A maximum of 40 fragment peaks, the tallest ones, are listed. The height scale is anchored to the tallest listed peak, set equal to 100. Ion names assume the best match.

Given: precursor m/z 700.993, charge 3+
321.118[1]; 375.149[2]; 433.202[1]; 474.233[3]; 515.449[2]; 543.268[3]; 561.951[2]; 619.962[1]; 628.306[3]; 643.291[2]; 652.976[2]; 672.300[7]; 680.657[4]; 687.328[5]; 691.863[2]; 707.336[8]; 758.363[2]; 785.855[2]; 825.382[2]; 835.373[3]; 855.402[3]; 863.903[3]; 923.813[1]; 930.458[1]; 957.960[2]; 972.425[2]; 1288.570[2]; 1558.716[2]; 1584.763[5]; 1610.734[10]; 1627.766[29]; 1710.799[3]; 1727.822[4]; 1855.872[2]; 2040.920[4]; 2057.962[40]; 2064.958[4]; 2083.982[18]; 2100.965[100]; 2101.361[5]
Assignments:
y_5	543.268
y_6	672.300
y_7	835.373
y_8	972.425
y_13 2+	707.336
y_15	1627.766
y_17	1855.872
y_18 3+	652.976
b_4	375.149
b_15	1558.716
y_15-NH3	1610.734
y_16-NH3 2+	855.402
precursor	2100.965
Best candidate: SGTEVGR(cit)AGKGQHYEGSSHR (confidence 50%); or SGTEVGRAGKGQ(deam)HYEGSSHR (confidence 30%); or anything else (confidence 20%)
Neutral mass: 2099.957 Da

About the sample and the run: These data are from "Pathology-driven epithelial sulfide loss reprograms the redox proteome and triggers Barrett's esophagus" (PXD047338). organism=Homo sapiens. Experimental condition: material: esophageal biopsy. The enzyme used for digestion was trypsin. The mass spectrometer was timsTOF Pro 2.